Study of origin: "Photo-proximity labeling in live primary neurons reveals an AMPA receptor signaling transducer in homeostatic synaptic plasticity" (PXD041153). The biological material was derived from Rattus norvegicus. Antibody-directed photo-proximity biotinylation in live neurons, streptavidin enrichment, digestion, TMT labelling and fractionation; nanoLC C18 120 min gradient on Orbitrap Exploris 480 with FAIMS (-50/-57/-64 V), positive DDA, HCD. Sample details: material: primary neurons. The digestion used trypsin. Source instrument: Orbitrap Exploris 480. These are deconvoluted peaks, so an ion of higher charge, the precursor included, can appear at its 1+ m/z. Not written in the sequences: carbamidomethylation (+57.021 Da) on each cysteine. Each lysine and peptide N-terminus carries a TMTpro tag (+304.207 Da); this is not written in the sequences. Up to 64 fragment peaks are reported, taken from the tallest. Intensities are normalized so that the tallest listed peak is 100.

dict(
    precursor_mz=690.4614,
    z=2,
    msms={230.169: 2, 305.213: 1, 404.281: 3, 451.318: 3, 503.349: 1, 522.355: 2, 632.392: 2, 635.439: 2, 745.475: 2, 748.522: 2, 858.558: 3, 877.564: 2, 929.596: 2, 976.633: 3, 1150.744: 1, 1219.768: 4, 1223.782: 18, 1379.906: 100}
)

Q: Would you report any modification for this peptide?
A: The answer is no.

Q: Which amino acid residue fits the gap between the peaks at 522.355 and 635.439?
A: gap=113.084; residue=leucine or isoleucine (L/I); residue mass=113.084

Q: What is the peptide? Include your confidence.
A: VVELLAK
Assignment confidence: high, 99%
Other possibilities: none found

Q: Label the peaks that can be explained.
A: 1379.906 = precursor+, 404.281 = b1+, 976.633 = y6+, 451.318 = y1+, 858.558 = b5+, 522.355 = y2+, 745.475 = b4+, 635.439 = y3+, 632.392 = b3+, 929.596 = b6+, 877.564 = y5+, 748.522 = y4+, 305.213 = cleaved tag, 503.349 = b2+

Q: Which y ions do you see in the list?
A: y1, y2, y3, y4, y5 and y6.

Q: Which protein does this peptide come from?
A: Spermine oxidase (Smox, A0A0G2JY83), residues 242 to 248 (other genes whose proteins hold it: 1).

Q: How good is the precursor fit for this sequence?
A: That is an error of +2.7 ppm, since the calculated m/z is 690.4595.